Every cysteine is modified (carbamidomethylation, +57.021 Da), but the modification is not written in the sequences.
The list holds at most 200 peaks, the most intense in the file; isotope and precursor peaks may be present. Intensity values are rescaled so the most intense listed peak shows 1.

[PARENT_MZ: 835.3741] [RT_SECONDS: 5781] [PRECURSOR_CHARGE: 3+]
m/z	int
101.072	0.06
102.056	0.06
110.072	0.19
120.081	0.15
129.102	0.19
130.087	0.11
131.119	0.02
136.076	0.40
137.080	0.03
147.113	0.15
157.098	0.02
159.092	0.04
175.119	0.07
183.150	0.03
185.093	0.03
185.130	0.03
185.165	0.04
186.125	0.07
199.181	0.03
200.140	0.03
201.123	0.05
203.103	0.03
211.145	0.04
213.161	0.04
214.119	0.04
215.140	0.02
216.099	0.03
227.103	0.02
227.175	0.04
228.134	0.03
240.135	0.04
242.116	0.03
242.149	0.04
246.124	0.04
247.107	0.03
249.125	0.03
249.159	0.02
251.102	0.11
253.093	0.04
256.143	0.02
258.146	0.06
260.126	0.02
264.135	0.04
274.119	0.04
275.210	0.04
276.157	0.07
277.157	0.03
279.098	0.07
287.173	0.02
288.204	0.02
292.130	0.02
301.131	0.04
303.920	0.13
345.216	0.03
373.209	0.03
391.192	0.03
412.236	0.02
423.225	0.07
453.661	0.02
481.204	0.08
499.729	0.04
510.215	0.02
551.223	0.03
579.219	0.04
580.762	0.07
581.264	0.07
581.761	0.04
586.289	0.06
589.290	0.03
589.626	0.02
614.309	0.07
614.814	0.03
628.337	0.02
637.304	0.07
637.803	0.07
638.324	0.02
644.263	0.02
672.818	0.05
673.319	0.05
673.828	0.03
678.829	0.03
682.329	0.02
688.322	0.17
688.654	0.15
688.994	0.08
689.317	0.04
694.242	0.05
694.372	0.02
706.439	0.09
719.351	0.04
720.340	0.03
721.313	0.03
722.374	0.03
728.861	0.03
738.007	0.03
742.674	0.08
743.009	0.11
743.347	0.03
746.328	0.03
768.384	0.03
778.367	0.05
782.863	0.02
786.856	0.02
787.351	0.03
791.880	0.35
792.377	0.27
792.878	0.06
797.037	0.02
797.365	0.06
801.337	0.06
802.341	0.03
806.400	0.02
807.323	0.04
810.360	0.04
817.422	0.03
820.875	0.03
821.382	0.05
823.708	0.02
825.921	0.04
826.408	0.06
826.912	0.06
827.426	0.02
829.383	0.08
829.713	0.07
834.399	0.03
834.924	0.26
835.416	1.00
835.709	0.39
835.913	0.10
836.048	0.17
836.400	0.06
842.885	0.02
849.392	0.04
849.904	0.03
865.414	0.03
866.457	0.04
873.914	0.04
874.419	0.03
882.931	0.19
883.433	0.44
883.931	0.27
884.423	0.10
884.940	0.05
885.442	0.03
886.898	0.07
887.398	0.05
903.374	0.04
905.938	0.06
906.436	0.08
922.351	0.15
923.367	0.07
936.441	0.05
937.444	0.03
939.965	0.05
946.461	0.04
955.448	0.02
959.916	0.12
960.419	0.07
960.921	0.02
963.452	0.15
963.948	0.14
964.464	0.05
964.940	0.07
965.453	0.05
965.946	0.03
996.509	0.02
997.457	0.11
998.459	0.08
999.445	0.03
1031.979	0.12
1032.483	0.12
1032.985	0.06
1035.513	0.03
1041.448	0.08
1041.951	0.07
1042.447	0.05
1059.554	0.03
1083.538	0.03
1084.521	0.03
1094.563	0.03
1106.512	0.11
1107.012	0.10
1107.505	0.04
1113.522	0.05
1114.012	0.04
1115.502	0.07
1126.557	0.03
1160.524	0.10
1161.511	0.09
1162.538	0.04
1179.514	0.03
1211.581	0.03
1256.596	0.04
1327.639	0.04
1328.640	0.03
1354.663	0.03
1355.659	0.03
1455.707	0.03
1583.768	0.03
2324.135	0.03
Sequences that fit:
- DYYHDLDPEEARDWLYFEK (confident)
Chemical formula: C116H154N26O37; Monoisotopic mass: 2503.0968 Da; Precursor error: +1.5 ppm; Matched intensity: 38%; Backbone bonds with an ion: 14 of 18; Order taken from the database: D1-Y2, A11-W14
Peak labels: y1 +K (147.11) | y2 +E (276.16) | y3 +F (423.23) | y4 +Y (586.29) | y9++ (614.31) | y10++ +E (678.83) | y12++ +PE (791.88) | y13++ +D (849.39) | y14++ +L (905.94) | y15++ +D (963.45) | y16++ +H (1031.98) | y16+++ (688.32) | y17++ +Y (1113.52) | y17+++ (742.67) | b2 +DY (279.10) | b4 +YH (579.22) | b5 +D (694.24) | b6 +L (807.32) | b7 +D (922.35) | b8++ +P (510.22) | b14++ (903.37) | b15++ +L (959.92) | b16++ +Y (1041.45) | b18++ +FE (1179.51) | y1-H2O (129.10) | y1-NH3 (130.09) | y2-H2O (258.15) | y12-H2O++ (782.86) | b13-H2O++ (801.34) | a2 (251.10) | a4 (551.22) | precursor-H2O+++ (829.38) | int HDLD (481.20) | E immonium (102.06) | H immonium (110.07) | F immonium (120.08) | Y immonium (136.08) | W immonium (159.09) | Y immonium M+1 (137.08) | y9++ M+1 (614.81) | y16+++ M+1 (688.65) | y16+++ M+2 (688.99) | y17+++ M+1 (743.01) | y17+++ M+2 (743.35) | y12++ M+1 (792.38) | y12++ M+2 (792.88) | precursor-H2O+++ M+1 (829.71) | y14++ M+1 (906.44) | b15++ M+1 (960.42) | b15++ M+2 (960.92) | y15++ M+1 (963.95) | y16++ M+1 (1032.48) | y16++ M+2 (1032.99) | b16++ M+1 (1041.95) | b16++ M+2 (1042.45)

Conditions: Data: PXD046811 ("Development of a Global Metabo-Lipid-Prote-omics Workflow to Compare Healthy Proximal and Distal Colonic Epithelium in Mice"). Derived from Mus musculus. The sample: genotype: wild type; health: healthy. Protein cleavage by trypsin. Fragment spectra were generated by HCD and measured on Q Exactive HF-X.